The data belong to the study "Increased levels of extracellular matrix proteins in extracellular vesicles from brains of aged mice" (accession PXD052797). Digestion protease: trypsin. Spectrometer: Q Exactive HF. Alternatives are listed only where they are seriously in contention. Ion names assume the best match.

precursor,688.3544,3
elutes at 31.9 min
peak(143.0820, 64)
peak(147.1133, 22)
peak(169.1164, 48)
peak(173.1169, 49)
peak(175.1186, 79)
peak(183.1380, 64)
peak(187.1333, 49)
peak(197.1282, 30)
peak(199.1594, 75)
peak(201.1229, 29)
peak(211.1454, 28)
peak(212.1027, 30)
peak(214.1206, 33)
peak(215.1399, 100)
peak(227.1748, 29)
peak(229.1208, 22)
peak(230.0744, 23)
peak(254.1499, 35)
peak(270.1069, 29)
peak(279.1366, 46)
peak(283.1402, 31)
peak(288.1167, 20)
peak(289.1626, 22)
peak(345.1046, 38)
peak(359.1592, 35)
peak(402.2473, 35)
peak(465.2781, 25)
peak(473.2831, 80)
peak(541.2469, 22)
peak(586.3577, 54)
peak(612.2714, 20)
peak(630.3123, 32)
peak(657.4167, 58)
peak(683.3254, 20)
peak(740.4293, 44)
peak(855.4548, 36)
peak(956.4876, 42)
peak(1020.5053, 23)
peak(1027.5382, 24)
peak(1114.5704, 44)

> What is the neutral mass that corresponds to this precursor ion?
With 1.00728 as the proton mass, (m/z − 1.00728) × 3 = 2062.041 Da.

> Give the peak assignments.
- y1, 175.1186
- y2, 289.1626
- y3, 402.2473
- y4, 473.2831
- y5, 586.3577
- y6, 657.4167
- y9, 1020.5053
- b2, 143.0820
- b3, 214.1206
- b7, 630.3123
- b4-H2O, 283.1402
- b8-H2O, 683.3254
- internal-DTAA, 359.1592

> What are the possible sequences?
- AAASLDTAALSATDM[+15.9949]ALALNR, probability 99%

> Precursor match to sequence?
The error is +2.4 ppm relative to the theoretical m/z of 688.3528.

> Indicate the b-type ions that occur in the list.
b2, b3 and b7.

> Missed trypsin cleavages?
No missed sites.